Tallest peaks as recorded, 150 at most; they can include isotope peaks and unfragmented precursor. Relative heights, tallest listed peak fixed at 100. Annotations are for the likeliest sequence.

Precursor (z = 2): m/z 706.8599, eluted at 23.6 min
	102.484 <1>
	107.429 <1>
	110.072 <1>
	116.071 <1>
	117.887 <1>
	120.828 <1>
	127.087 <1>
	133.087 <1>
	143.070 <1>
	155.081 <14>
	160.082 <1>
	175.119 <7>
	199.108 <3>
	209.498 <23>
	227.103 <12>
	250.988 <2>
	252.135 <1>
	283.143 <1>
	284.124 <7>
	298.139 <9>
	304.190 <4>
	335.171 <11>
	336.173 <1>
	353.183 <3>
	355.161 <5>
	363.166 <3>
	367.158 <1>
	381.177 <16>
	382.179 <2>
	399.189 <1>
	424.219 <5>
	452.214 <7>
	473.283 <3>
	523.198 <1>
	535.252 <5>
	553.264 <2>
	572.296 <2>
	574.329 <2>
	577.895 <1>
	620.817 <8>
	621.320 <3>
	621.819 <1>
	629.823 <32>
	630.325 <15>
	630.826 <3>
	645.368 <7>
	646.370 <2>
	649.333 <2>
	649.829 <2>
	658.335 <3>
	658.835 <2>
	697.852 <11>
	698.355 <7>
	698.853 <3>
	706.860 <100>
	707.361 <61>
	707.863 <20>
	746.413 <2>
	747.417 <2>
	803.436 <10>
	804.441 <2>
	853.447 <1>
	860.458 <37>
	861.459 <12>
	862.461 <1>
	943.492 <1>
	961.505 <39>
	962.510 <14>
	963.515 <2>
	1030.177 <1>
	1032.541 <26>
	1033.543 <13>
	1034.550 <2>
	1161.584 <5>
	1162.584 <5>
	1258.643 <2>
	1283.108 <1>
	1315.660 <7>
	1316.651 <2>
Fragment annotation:
ion	m/z
y(1)	175.119
y(5)	473.283
y(6)	574.329
y(7)	645.368
y(8)	746.413
y(9)	803.436
y(10)	860.458
y(11)	961.505
y(12)	1032.541
y(13)	1161.584
y(14)	1258.643
y(14)²⁺	629.823
y(15)	1315.660
y(15)²⁺	658.335
b(2)	155.081
b(3)	252.135
b(4)	381.177
b(5)	452.214
b(6)	553.264
y(11)-H2O	943.492
y(13)-H2O²⁺	572.296
y(14)-H2O²⁺	620.817
y(15)-H2O²⁺	649.333
b(4)-H2O	363.166
b(6)-H2O	535.252
a(2)	127.087
a(4)	353.183
a(5)	424.219
precursor-H2O²⁺	697.852
precursor²⁺	706.860
int(PE-CO)	199.108
int(PE)	227.103
int(GPE)	284.124
int(PEA)	298.139
int(GPEA)	355.161
int(PEAT)	399.189
b(4) isotope	382.179
y(14)-H2O²⁺ isotope	621.320
y(14)-H2O²⁺ 2nd isotope	621.819
y(14)²⁺ isotope	630.325
y(14)²⁺ 2nd isotope	630.826
y(7) isotope	646.370
y(15)-H2O²⁺ isotope	649.829
y(15)²⁺ isotope	658.835
precursor-H2O²⁺ isotope	698.355
precursor-H2O²⁺ 2nd isotope	698.853
precursor²⁺ isotope	707.361
precursor²⁺ 2nd isotope	707.863
y(8) isotope	747.417
y(9) isotope	804.441
y(10) isotope	861.459
y(10) 2nd isotope	862.461
y(11) isotope	962.510
y(11) 2nd isotope	963.515
y(12) isotope	1033.543
y(12) 2nd isotope	1034.550
y(13) isotope	1162.584
Ranked matches:
- PGPEATGGTATAGGLR (confidence 0.99)
Calculated monoisotopic mass: 1411.7056 Da; Mass error: -0.2 ppm; Matched intensity: 90%; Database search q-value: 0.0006; Protein match: Phospholipid-binding protein (H16_A0492, Q0KEC9); Position in protein: 113-128; Neutral mass: 1411.705 Da; Order not shown by the fragments: A12-L15

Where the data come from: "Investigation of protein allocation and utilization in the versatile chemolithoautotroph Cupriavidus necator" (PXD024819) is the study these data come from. Biological source: Cupriavidus necator H16. Recorded for this sample: strain: H16 (DSM 428); genome: GCA_000009285.2; material: whole cells; setting: chemostat steady state; medium: minimal medium, ammonium limitation (fructose carbon source); dilution rate: 0.25 per hour. The enzyme used for digestion was trypsin. Instrument: Q Exactive HF, HCD.